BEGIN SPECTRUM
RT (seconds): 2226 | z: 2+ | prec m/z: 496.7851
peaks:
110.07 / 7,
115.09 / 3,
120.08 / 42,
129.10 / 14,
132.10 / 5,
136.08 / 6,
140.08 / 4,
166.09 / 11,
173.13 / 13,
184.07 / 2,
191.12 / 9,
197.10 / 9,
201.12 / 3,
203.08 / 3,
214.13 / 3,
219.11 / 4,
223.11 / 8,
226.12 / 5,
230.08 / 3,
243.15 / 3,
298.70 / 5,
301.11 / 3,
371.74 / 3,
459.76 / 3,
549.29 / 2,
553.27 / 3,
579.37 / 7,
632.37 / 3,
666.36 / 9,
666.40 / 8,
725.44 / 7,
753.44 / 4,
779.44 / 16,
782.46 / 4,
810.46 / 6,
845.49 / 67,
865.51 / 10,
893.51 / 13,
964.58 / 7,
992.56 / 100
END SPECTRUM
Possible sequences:
#1 GRLLRSSGF | 99%
Mods: none
Elemental formula: C43H73N15O12
Theoretical neutral mass: 991.5563 Da
Explained intensity: 54%
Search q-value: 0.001
Source protein: Transmembrane protein 214 (TMEM214, Q6NUQ4)
Order not shown by the fragments: G1-R2
Assigned peaks:
| m/z | ion |
|---|---|
| 166.09 | y1 |
| 223.11 | y2 |
| 553.27 | y5 |
| 666.36 | y6 |
| 779.44 | y7 |
| 214.13 | b2 |
| 298.70 | b5 2+ |
| 459.76 | y8-NH3 2+ |
| 197.10 | b2-NH3 |
| 579.37 | b5-NH3 |
| 666.40 | b6-NH3 |
| 753.44 | b7-NH3 |
| 810.46 | b8-NH3 |
| 992.56 | prec |
| 120.08 | F immonium |

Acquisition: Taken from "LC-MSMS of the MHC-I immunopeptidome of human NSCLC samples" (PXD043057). Origin (species): Homo sapiens. The experiment did not involve protease digestion of the sample. These spectra were measured on orbitrap.